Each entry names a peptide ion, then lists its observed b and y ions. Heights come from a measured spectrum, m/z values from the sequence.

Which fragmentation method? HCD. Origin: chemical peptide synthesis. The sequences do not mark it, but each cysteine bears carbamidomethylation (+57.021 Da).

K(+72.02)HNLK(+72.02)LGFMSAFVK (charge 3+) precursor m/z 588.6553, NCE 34
[147.113,45] [y1]
[197.128,26] [y3++]
[246.181,25] [y2]
[338.182,84] [b2]
[383.216,36] [b5++]
[393.250,49] [y3]
[452.225,45] [b3]
[464.287,14] [y4]
[551.319,67] [y5]
[565.309,100] [b4]
[682.359,65] [y6]
[765.425,89] [b5]
[829.428,44] [y7]
[878.509,18] [b6]
[886.449,93] [y8]
[935.531,25] [b7]
[999.533,22] [y9]

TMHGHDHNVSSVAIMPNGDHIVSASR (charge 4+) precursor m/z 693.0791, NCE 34
[175.119,57] [y1]
[233.095,5] [b2]
[370.154,8] [b3]
[385.219,9] [y7++]
[408.664,14] [b7++]
[420.220,11] [y4]
[465.685,59] [b8++]
[515.220,21] [b9++]
[519.289,25] [y5]
[528.265,7] [y10++]
[558.736,16] [b10++]
[576.791,91] [y11++]
[602.252,7] [b11++]
[632.373,17] [y6]
[642.312,45] [y12++]
[679.262,12] [b6]
[687.304,30] [b13++]
[698.854,7] [y13++]
[734.372,19] [y14++]
[743.846,6] [b14++]
[769.432,24] [y7]
[816.321,7] [b7]
[827.422,5] [y16++]
[941.480,7] [y9]
[1055.523,13] [y10]
[1152.576,100] [y11]
[1283.616,20] [y12]
[1396.700,6] [y13]
[1467.737,5] [y14]

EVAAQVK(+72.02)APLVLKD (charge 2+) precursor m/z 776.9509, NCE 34
[229.118,53] [b2]
[262.140,52] [y2]
[300.155,44] [b3]
[371.193,16] [b4]
[375.224,43] [y3]
[474.292,22] [y4]
[499.251,15] [b5]
[527.829,4] [y9++]
[587.376,4] [y5]
[598.320,13] [b6]
[684.429,100] [y6]
[755.466,67] [y7]
[798.436,6] [b7]
[869.473,8] [b8]
[955.582,79] [y8]
[1054.651,64] [y9]
[1182.709,28] [y10]
[1253.746,26] [y11]
[1324.783,24] [y12]

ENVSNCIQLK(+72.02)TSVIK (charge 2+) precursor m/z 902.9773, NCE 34
[147.113,23] [y1]
[244.093,100] [b2]
[260.197,25] [y2]
[343.161,23] [b3]
[359.265,6] [y3]
[430.193,4] [b4]
[446.297,30] [y4]
[544.236,5] [b5]
[547.345,48] [y5]
[747.461,52] [y6]
[860.545,42] [y7]
[988.604,64] [y8]
[1101.688,35] [y9]
[1561.862,12] [y13]

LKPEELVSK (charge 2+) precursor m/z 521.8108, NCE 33
[147.113,6] [y1]
[234.145,7] [y2]
[242.186,12] [b2]
[333.213,6] [y3]
[401.221,25] [y7++]
[446.297,5] [y4]
[465.269,7] [y8++]
[575.340,8] [y5]
[597.324,1] [b5]
[704.383,7] [y6]
[801.435,100] [y7]

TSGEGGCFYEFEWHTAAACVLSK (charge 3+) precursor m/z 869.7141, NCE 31
[147.113,66] [y1]
[189.087,91] [b2]
[234.145,87] [y2]
[246.108,45] [b3]
[347.229,38] [y3]
[374.705,4] [y7++]
[375.151,36] [b4]
[446.297,16] [y4]
[489.194,8] [b6]
[606.328,37] [y5]
[622.316,17] [y11++]
[649.225,9] [b7]
[677.365,35] [y6]
[748.402,52] [y7]
[760.372,32] [y13++]
[819.439,36] [y8]
[824.893,24] [y14++]
[906.425,73] [y15++]
[920.487,100] [y9]
[959.356,5] [b9]
[979.959,47] [y16++]
[1057.546,53] [y10]
[1059.974,9] [y17++]
[1081.423,1] [b19++]
[1088.399,3] [b10]
[1088.485,21] [y18++]
[1116.996,29] [y19++]
[1181.517,3] [y20++]
[1210.028,26] [y21++]
[1243.625,26] [y11]
[1253.544,1] [y22++]
[1372.668,3] [y12]
[1519.736,24] [y13]
[1648.779,6] [y14]

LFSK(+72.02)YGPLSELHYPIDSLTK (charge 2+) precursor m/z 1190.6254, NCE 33
[147.113,15] [y1]
[248.160,31] [y2]
[261.160,32] [b2]
[361.245,11] [y3]
[448.277,25] [y4]
[548.308,16] [b4]
[773.440,100] [y7]
[936.504,42] [y8]
[1073.563,19] [y9]
[1444.747,16] [b12]
[1612.858,20] [y14]
[1669.880,27] [y15]

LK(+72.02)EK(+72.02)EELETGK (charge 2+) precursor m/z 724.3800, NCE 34
[147.113,44] [y1]
[204.134,27] [y2]
[305.182,47] [y3]
[314.207,58] [b2]
[434.225,23] [y4]
[443.250,28] [b3]
[547.309,21] [y5]
[572.293,7] [b8++]
[643.366,6] [b4]
[667.838,13] [y10++]
[676.351,21] [y6]
[772.409,5] [b5]
[805.394,35] [y7]
[901.451,6] [b6]
[1005.510,46] [y8]
[1134.552,100] [y9]
[1334.669,9] [y10]

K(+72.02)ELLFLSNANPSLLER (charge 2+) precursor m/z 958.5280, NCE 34
[175.119,42] [y1]
[304.162,9] [y2]
[330.166,86] [b2]
[417.246,11] [y3]
[443.250,100] [b3]
[530.330,3] [y4]
[556.334,7] [b4]
[617.362,4] [y5]
[703.403,3] [b5]
[714.414,43] [y6]
[828.457,19] [y7]
[899.495,17] [y8]
[1013.537,26] [y9]
[1100.569,89] [y10]
[1213.654,67] [y11]
[1360.722,81] [y12]
[1473.806,33] [y13]
[1586.890,11] [y14]

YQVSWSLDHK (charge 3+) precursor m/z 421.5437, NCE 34
[147.113,33] [y1]
[256.645,2] [y4++]
[284.172,100] [y2]
[292.129,71] [b2]
[300.161,3] [y5++]
[391.198,15] [b3]
[393.201,4] [y6++]
[399.199,35] [y3]
[436.717,4] [y7++]
[478.230,2] [b4]
[512.283,19] [y4]
[599.315,74] [y5]
[785.394,16] [y6]
[872.426,33] [y7]

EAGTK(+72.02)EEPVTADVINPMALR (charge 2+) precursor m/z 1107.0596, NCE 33
[175.119,9] [y1]
[201.087,2] [b2]
[258.108,2] [b3]
[288.203,3] [y2]
[359.240,2] [y3]
[490.281,1] [y4]
[559.272,4] [b5]
[587.333,23] [y5]
[688.315,3] [b6]
[701.376,17] [y6]
[814.460,11] [y7]
[817.357,4] [b7]
[913.529,21] [y8]
[1028.556,13] [y9]
[1099.593,13] [y10]
[1200.641,23] [y11]
[1299.709,6] [y12]
[1396.762,100] [y13]
[1399.659,1] [b13]
[1525.804,22] [y14]
[1654.847,15] [y15]
[1854.963,2] [y16]

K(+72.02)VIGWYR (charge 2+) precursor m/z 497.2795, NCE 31
[175.119,29] [y1]
[300.192,27] [b2]
[338.182,8] [y2]
[347.687,1] [y5++]
[410.224,1] [b6++]
[413.276,4] [b3]
[470.297,1] [b4]
[524.262,5] [y3]
[581.283,49] [y4]
[656.377,1] [b5]
[694.367,100] [y5]
[793.436,23] [y6]
[819.440,4] [b6]

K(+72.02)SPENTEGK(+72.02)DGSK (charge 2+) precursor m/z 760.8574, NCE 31
[147.113,25] [y1]
[234.145,5] [y2]
[288.155,53] [b2]
[291.166,18] [y3]
[385.208,5] [b3]
[406.193,12] [y4]
[458.206,8] [b8++]
[514.251,5] [b4]
[606.309,12] [y5]
[617.283,100] [y11++]
[628.294,3] [b5]
[644.289,2] [b11++]
[660.799,12] [y12++]
[663.331,30] [y6]
[792.373,13] [y7]
[893.421,20] [y8]
[915.405,1] [b8]
[1007.464,29] [y9]
[1115.521,1] [b9]
[1136.507,10] [y10]
[1233.559,89] [y11]
[1320.591,3] [y12]